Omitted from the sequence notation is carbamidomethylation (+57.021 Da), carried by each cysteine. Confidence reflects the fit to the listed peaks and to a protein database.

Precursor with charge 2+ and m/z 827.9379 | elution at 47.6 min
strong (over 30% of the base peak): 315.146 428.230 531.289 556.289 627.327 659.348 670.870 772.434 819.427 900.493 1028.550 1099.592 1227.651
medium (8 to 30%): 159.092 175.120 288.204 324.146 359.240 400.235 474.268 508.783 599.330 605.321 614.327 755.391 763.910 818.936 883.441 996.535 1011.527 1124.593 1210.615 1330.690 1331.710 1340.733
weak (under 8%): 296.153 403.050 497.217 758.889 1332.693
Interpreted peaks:
y1	175.12
y2	288.20
y3	359.24
y4	474.27
y5	531.29
y6	659.35
y7	772.43
y8	900.49
y9	1028.55
y10	1099.59
y11	1227.65
y11²⁺	614.33
y12	1340.73
y12²⁺	670.87
y13²⁺	763.91
b3	315.15
b4	428.23
b5	556.29
b6	627.33
b7	755.39
b8	883.44
b9	996.54
b10	1124.59
y9-NH3	1011.53
y11-NH3	1210.62
y11-H2O²⁺	605.32
a4	400.24
a6	599.33
parent-H2O²⁺	818.94
parent-NH3²⁺	819.43
Imm-W	159.09
Sequence: AGWIQAQQLQGDALR, 99%
Molecular formula: C72H115N23O22
Share of listed intensity explained: 90%
Backbone bonds with an ion: 13 of 14
Protein: Signal transducer and activator of transcription 5A (STAT5A, P42229)
Position in protein: 2-16
Neutral mass: 1653.861 Da
Order not shown by the fragments: A1-G2

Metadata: The sample under study is from Homo sapiens. Digestion enzyme: trypsin. For these spectra the fragmentation method was HCD.